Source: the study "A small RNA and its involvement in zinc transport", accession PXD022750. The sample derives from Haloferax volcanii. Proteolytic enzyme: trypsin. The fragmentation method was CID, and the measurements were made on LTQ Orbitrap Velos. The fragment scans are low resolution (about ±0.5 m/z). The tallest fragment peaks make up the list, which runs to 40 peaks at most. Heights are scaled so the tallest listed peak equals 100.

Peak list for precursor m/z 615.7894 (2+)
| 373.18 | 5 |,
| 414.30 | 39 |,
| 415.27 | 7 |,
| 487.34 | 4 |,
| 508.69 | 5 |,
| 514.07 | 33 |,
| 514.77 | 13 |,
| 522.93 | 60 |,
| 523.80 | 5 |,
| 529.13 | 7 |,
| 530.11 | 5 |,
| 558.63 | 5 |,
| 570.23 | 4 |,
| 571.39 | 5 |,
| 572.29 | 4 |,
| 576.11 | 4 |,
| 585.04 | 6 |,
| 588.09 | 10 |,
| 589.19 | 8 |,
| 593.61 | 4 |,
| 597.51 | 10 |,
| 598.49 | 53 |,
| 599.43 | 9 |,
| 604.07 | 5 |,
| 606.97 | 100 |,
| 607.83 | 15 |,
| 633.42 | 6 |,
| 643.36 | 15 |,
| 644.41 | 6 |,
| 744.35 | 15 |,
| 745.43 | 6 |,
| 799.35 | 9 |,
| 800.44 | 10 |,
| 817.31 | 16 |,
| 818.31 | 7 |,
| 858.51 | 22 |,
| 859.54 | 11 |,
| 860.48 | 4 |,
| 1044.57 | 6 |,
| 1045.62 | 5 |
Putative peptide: GEWNTNDPGLK
Confidence: 0.99
PTMs: none | Elemental formula: C53H79N15O19 | Theoretical neutral mass: 1229.5677 Da | Precursor mass error: -2.8 ppm | Share of listed intensity explained: 60% | Measured neutral mass: 1229.564 Da | Stretches of unproven order: G1-E2, N6-D7, P8-K11
Fragment matches: b(3) at 373.18, y(4) at 414.30, y(4) iso1 at 415.27, b(4) at 487.34, y(9) 2+ at 522.93, b(5)-H2O at 570.23, p-H2O 2+ at 606.97, y(6) at 643.36, y(6) iso1 at 644.41, y(7) at 744.35, y(7) iso1 at 745.43, b(7)-H2O at 799.35, b(7) at 817.31, b(7) iso1 at 818.31, y(8) at 858.51, y(8) iso1 at 859.54, y(9) at 1044.57, y(9) iso1 at 1045.62